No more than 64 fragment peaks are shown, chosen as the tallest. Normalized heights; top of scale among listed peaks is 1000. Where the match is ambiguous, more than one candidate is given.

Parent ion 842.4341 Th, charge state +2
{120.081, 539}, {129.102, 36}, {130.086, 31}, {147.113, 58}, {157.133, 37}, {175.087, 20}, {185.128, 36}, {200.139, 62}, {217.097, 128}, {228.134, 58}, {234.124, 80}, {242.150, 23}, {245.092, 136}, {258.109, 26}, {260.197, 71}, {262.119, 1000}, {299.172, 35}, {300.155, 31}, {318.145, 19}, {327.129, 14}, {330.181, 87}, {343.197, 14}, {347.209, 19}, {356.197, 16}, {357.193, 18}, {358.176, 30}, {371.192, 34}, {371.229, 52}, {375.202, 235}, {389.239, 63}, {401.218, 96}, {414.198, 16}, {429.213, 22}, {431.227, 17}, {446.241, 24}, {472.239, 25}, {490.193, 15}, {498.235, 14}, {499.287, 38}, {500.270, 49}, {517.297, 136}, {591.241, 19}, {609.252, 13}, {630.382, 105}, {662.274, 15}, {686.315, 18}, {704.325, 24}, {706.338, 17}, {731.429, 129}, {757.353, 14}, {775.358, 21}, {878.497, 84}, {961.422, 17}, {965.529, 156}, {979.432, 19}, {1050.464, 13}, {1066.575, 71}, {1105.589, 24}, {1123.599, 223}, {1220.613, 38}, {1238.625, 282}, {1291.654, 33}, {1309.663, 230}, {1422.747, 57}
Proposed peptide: FNLADGTSFTLQELK (prob. 0.99)
Modifications: none
Molecular formula: C76H118N18O25
Precursor error: +1.2 ppm
Explained intensity: 88%
Bonds covered: 13 of 14
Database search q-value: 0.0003
Neutral mass: 1682.854 Da
Order taken from the database: F1-N2
Fragment assignments: b2 at 262.119 | immonium F at 120.081 | y11 at 1238.625 | b3 at 375.202 | y12 at 1309.663 | y10 at 1123.599 | y8 at 965.529 | y4 at 517.297 | b2-NH3 at 245.092 | y6 at 731.429 | y5 at 630.382 | y7 at 878.497 | a2 at 234.124 | y9 at 1066.575 | y2 at 260.197 | y3 at 389.239 | int. NL-CO at 200.139 | y1 at 147.113 | int. NL at 228.134 | y13 at 1422.747 | y3-H2O at 371.229 | y4-NH3 at 500.270 | y4-H2O at 499.287 | y11-H2O at 1220.613 | int. LA-CO at 157.133 | y1-H2O at 129.102 | int. LA at 185.128 | int. NLA at 299.172 | int. LQE at 371.192 | y12-H2O at 1291.654 | y1-NH3 at 130.086 | int. LAD at 300.155 | b3-NH3 at 358.176 | int. QE at 258.109 | int. TLQE at 472.239 | y10-H2O at 1105.589 | b4 at 446.241 | int. LQ at 242.150 | b4-NH3 at 429.213 | a3 at 347.209 | b3-H2O at 357.193 | int. NLAD at 414.198 | int. TLQ at 343.197

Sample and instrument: The proteins had been digested by trypsin. MS/MS on Orbitrap Exploris 480, fragmentation by HCD.